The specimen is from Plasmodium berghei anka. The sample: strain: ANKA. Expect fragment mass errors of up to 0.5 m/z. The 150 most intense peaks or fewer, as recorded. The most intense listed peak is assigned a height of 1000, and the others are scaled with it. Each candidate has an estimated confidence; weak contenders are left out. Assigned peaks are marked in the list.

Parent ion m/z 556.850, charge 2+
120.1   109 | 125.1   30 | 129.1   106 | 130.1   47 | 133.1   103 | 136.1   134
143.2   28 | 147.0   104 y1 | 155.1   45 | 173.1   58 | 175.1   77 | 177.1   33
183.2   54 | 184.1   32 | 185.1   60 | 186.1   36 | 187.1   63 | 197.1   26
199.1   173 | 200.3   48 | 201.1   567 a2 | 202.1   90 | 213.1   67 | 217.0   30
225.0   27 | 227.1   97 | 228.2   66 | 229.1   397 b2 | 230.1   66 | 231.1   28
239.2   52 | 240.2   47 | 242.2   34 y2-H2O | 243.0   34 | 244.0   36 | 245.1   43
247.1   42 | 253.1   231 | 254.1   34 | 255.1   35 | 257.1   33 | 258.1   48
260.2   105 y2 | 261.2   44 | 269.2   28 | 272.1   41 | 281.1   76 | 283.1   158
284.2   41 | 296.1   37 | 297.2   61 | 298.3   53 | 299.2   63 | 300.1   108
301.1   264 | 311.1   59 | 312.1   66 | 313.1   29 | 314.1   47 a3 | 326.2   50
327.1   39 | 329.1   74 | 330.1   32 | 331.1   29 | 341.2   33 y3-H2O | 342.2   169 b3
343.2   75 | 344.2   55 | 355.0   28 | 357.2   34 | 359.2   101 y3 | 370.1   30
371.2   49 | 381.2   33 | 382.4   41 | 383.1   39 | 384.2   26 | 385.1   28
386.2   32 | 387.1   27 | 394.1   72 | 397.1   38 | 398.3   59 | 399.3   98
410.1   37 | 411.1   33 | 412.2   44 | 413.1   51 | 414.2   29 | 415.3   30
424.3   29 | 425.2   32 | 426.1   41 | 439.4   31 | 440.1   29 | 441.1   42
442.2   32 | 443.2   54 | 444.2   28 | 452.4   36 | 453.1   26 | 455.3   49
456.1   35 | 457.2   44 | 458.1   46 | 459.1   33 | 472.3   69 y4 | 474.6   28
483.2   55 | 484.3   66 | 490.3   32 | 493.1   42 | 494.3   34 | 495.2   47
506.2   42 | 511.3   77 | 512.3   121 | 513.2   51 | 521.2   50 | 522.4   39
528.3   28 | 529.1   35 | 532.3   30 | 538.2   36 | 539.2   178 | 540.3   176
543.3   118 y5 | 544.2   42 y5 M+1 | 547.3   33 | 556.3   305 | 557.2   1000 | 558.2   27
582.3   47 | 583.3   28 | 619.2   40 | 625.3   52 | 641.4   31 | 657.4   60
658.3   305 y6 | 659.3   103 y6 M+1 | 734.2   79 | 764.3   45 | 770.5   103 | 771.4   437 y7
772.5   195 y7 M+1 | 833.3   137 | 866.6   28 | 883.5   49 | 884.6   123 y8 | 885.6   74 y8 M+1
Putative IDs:
- DLILN(+0.98)ALVLK, probability 99%
Formula: C52H93N11O15
Calculated monoisotopic mass: 1111.6853 Da
Backbone bonds with an ion: 8 of 9
Observed mass: 1111.685 Da